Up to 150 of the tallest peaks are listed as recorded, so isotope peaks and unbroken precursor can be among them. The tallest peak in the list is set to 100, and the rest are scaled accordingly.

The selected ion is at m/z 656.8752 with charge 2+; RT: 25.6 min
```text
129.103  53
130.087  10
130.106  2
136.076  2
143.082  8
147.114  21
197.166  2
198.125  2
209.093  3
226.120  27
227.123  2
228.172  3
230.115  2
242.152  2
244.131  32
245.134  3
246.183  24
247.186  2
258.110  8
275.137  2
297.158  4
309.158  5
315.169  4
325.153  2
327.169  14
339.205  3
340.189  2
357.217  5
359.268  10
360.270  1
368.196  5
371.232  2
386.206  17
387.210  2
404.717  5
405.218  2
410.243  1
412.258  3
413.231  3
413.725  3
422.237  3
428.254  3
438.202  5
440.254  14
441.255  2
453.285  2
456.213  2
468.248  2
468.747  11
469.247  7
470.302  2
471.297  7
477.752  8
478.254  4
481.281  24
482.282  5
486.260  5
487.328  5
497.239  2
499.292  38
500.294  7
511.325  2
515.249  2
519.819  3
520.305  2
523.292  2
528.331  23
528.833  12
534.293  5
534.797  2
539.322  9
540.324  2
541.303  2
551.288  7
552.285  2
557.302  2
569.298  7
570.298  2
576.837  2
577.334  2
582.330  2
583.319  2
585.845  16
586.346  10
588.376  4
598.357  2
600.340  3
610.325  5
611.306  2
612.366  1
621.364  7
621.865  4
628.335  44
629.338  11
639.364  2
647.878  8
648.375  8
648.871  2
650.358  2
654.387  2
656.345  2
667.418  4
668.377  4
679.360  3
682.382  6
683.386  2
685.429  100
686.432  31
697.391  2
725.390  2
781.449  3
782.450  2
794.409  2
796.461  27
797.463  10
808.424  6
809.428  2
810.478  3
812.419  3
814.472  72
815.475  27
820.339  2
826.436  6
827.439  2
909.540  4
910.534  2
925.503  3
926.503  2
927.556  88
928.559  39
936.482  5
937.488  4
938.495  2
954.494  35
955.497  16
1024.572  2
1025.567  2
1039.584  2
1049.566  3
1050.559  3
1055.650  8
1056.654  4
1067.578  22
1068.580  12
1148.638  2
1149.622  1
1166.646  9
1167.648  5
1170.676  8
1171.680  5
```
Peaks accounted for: 129.103 y1-H2O, 130.087 y1-NH3, 130.106 y1-H2O isotope, 143.082 b2, 147.114 y1, 228.172 y2-H2O, 230.115 a3, 242.152 int(QI), 244.131 int(DK), 245.134 int(DK) isotope, 246.183 y2, 247.186 y2 isotope, 258.110 b3, 309.158 int(PTQ-H2O), 315.169 int(ADK), 327.169 int(PTQ), 340.189 int(LEP), 357.217 int(DKL), 359.268 y3, 360.270 y3 isotope, 368.196 b4-H2O, 371.232 int(KLE), 386.206 b4, 387.210 b4 isotope, 404.717 b8-H2O^2, 405.218 b8-H2O^2 isotope, 413.725 b8^2, 428.254 int(ADKL), 440.254 int(PTQI), 441.255 int(PTQI) isotope, 456.213 int(EPTQ), 468.747 b9-H2O^2, 469.247 b9-H2O^2 isotope, 470.302 y4-NH3, 471.297 a5, 477.752 b9^2, 478.254 b9^2 isotope, 481.281 b5-H2O, 482.282 b5-H2O isotope, 486.260 int(DKLE), 487.328 y4, 499.292 b5, 500.294 b5 isotope, 519.819 y9-NH3^2, 528.331 y9^2, 528.833 y9^2 isotope, 534.293 b10^2, 534.797 b10^2 isotope, 539.322 int(PTQIV), 540.324 int(PTQIV) isotope, 576.837 y10-H2O^2, 577.334 y10-H2O^2 isotope, 585.845 y10^2, 586.346 y10^2 isotope, 588.376 y5, 600.340 a6, 610.325 b6-H2O, 611.306 b6-NH3, 621.364 y11^2, 621.865 y11^2 isotope, 628.335 b6, 629.338 b6 isotope, 647.878 p-H2O^2, 648.375 p-H2O^2 isotope, 648.871 p-H2O^2 2nd isotope, 667.418 y6-H2O, 685.429 y6, 686.432 y6 isotope, 697.391 a7, 725.390 b7, 796.461 y7-H2O, 797.463 y7-H2O isotope, 808.424 b8-H2O, 809.428 b8-H2O isotope, 814.472 y7, 815.475 y7 isotope, 826.436 b8, 827.439 b8 isotope, 909.540 y8-H2O, 926.503 a9, 927.556 y8, 928.559 y8 isotope, 936.482 b9-H2O, 937.488 b9-H2O isotope, 938.495 b9-H2O 2nd isotope, 954.494 b9, 955.497 b9 isotope, 1039.584 a10, 1049.566 b10-H2O, 1055.650 y9, 1056.654 y9 isotope, 1067.578 b10, 1068.580 b10 isotope, 1148.638 b11-H2O, 1149.622 b11-NH3, 1166.646 b11, 1167.648 b11 isotope, 1170.676 y10, 1171.680 y10 isotope
Proposed sequence: AADKLEPTQIVK (0.99)
PTMs: none
Chemical formula: C58H101N15O19
Precursor mass error: -3.0 ppm
Organism: Sus scrofa

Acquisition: The analysed material came from Sus scrofa. Experimental condition: material: vocal fold; treatment: decellularized. Digestion protease: trypsin. Note that the instrument was Orbitrap Fusion.